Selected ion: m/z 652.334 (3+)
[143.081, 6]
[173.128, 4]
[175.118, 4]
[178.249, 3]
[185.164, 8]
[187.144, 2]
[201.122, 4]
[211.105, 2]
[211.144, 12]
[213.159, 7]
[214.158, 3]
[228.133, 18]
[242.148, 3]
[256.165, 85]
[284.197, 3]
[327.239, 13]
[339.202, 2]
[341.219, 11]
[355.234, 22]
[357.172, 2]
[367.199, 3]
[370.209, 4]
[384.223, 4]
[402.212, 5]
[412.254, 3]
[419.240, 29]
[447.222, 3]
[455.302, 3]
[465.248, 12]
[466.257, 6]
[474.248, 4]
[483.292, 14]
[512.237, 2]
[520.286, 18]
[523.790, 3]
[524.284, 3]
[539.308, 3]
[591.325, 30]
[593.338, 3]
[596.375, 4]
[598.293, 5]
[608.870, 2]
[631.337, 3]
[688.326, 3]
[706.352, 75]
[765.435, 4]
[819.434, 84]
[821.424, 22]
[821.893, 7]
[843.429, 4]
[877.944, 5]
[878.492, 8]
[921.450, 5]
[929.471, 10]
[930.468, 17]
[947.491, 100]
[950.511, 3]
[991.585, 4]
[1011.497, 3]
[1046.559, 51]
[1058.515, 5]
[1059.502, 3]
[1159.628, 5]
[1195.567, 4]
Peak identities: 173.128 [a(2)] | 201.122 [b(2)] | 447.222 [y(4)] | 598.293 [y(12)^2] | 631.337 [y(6)] | 843.429 [y(8)] | 877.944 [y(17)^2] | 921.450 [y(18)^2] | 1058.515 [y(11)] | 1195.567 [y(12)]
Candidate sequences:
#1 ISIFEAVHGSAPDIAGQDK	good
Chemical formula: C86H135N23O29; Calculated monoisotopic mass: 1953.9796 Da; Explained intensity: 5%; Bonds covered: 7 of 18; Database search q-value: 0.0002; Residues the ladder does not order: I3-V7, G9-A11, P12-D13, I14-A15, G16-K19

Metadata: Proteins were subjected to digestion with trypsin. Fragmentation = HCD.